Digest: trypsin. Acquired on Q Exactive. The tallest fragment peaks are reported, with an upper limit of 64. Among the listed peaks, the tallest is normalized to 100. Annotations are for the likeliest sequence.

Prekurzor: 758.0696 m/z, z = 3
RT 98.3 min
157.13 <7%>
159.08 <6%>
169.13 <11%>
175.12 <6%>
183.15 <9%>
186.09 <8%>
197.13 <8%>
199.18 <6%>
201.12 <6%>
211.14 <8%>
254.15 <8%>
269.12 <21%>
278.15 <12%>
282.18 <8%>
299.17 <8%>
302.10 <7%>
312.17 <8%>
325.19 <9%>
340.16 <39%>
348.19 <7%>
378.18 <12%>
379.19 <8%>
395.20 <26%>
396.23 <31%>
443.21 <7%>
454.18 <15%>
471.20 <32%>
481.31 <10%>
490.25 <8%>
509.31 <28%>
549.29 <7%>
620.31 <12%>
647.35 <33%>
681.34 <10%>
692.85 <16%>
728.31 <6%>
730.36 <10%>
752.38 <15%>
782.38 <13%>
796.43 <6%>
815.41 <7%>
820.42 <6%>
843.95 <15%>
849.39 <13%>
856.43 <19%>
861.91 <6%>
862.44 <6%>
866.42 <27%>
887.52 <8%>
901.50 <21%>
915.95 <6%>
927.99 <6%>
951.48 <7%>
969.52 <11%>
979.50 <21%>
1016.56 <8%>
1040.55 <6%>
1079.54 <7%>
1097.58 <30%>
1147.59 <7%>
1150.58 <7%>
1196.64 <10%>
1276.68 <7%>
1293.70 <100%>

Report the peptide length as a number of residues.
The peptide is 22 residues long.

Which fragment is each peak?
- int PV-CO, 169.13
- int PI-CO, 183.15
- int NA, 186.09
- int PV, 197.13
- int PI, 211.14
- int PVG, 254.15
- b3+, 269.12
- y2+, 278.15
- int PIA, 282.18
- int IAN, 299.17
- a4+, 312.17
- int NIP, 325.19
- b4+, 340.16
- y6++, 379.19
- int PIAN, 396.23
- a5+, 443.21
- b5-NH3+, 454.18
- b5+, 471.20
- int PIANI, 509.31
- y10++, 549.29
- y5+, 620.31
- y12++, 647.35
- b7+, 681.34
- b8+, 752.38
- y15++, 796.43
- b9-NH3+, 849.39
- y7+, 856.43
- b9+, 866.42
- y17++, 901.50
- y8+, 969.52
- b10+, 979.50
- y10+, 1097.58
- y11+, 1196.64
- y12-NH3+, 1276.68
- y12+, 1293.70

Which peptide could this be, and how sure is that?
{"PGNAMPIANIPVGAIVHNVEMK": "confident"}